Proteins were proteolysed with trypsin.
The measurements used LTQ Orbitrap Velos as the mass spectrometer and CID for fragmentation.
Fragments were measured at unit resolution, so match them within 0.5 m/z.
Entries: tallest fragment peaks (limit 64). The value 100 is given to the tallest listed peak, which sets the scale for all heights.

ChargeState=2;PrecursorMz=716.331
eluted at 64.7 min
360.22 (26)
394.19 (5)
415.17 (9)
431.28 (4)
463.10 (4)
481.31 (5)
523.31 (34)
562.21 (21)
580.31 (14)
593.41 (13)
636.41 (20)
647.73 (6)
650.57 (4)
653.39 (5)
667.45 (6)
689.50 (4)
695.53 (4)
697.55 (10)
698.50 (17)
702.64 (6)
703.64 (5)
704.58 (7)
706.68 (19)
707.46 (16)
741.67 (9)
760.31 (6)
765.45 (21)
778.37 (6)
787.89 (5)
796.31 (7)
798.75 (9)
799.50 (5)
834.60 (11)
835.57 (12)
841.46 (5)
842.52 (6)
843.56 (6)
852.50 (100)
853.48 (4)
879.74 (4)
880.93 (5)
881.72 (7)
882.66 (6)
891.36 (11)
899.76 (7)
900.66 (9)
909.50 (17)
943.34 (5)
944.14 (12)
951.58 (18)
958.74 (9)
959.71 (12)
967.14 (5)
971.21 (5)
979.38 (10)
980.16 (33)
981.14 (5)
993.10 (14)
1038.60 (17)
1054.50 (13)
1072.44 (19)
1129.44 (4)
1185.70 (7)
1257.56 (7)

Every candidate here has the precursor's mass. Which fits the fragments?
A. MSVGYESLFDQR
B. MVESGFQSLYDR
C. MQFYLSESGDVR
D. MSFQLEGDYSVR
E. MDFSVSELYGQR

E
The matched b and y ions number 5 for A, 6 for B, 4 for C, 2 for D and 19 for E.

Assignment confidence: confident, 99%
Ion assignments: 360.22 [y3] | 394.19 [b3] | 481.31 [b4] | 523.31 [y4] | 562.21 [b5-H2O] | 580.31 [b5] | 593.41 [y10 2+] | 636.41 [y5] | 667.45 [b6] | 765.45 [y6] | 778.37 [b7-H2O] | 796.31 [b7] | 852.50 [y7] | 853.48 [y7 13C] | 891.36 [b8-H2O] | 909.50 [b8] | 951.58 [y8] | 1038.60 [y9] | 1054.50 [b9-H2O] | 1072.44 [b9] | 1129.44 [b10] | 1185.70 [y10] | 1257.56 [b11]